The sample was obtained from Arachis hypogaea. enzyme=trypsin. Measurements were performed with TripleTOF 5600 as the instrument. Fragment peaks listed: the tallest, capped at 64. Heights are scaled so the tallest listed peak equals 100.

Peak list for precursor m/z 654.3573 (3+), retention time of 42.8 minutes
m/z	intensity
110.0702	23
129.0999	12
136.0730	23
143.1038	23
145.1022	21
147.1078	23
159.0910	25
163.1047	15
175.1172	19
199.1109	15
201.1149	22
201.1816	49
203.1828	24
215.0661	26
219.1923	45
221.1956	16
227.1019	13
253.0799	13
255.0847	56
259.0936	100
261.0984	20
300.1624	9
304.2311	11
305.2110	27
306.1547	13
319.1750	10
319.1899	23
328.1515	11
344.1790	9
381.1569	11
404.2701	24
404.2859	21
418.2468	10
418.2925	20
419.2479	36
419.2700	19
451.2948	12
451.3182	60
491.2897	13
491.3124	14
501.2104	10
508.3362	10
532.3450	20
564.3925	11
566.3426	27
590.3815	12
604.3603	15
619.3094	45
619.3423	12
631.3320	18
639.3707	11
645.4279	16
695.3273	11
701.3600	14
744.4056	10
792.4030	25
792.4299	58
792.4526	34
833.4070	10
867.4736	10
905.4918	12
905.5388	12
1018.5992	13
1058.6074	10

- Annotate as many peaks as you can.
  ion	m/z
y1	451.32
y2	566.34
b1	404.29
b2	491.31
b3	590.38
b5	792.43
b6	905.54
b7	1018.60
whole tag	305.21

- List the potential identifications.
    [iTRAQ8plex]-VSVSDLLEFTDK[iTRAQ8plex], probability 90%

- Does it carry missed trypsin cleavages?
  No, none.

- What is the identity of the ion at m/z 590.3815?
  Peak at m/z 590.3815, assigned b3: the first 3 residues (VSV), charge 1+.

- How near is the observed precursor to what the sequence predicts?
  By calculation the m/z is 654.3732, which means an error of -24.3 ppm.